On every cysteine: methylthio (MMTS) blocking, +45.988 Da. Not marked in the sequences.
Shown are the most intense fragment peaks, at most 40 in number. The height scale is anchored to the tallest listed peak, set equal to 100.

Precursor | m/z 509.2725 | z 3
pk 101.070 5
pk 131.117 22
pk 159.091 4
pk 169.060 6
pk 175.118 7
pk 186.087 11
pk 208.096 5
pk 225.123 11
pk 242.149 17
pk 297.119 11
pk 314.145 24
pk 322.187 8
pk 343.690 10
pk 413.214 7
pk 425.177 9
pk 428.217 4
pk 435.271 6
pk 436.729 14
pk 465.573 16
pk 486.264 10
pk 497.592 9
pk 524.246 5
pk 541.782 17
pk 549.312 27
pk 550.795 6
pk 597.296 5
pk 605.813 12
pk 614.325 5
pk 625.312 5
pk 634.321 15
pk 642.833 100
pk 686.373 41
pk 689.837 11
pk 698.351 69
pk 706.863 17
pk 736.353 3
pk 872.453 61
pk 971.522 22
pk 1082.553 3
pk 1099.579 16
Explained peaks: 175.118 y(1) +R | 322.187 y(2) +F | 435.271 y(3) +I | 549.312 y(4) +N | 686.373 y(5) +H | 343.690 y(5)++ | 872.453 y(6) +W | 436.729 y(6)++ | 971.522 y(7) +V | 486.264 y(7)++ | 1099.579 y(8) +Q | 614.325 y(9)++ +Q | 642.833 y(10)++ +G | 706.863 y(11)++ +Q | 242.149 b(2) +LQ | 428.217 y(6)-NH3++ | 1082.553 y(8)-NH3 | 541.782 y(8)-NH3++ | 605.813 y(9)-NH3++ | 634.321 y(10)-NH3++ | 698.351 y(11)-NH3++ | 225.123 b(2)-NH3 | 186.087 QG internal | 314.145 QGQ internal | 413.214 GQQV internal | 101.070 Imm-Q | 159.091 Imm-W
Shortlist:
1) LQGQQVWHNIFR - 0.99
Modifications: none
Calculated mass: 1524.7950 Da
Mass error: +0.5 ppm
Share of listed intensity explained: 83%

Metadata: The proteins underwent trypsin digestion. The data come from LTQ Orbitrap Elite.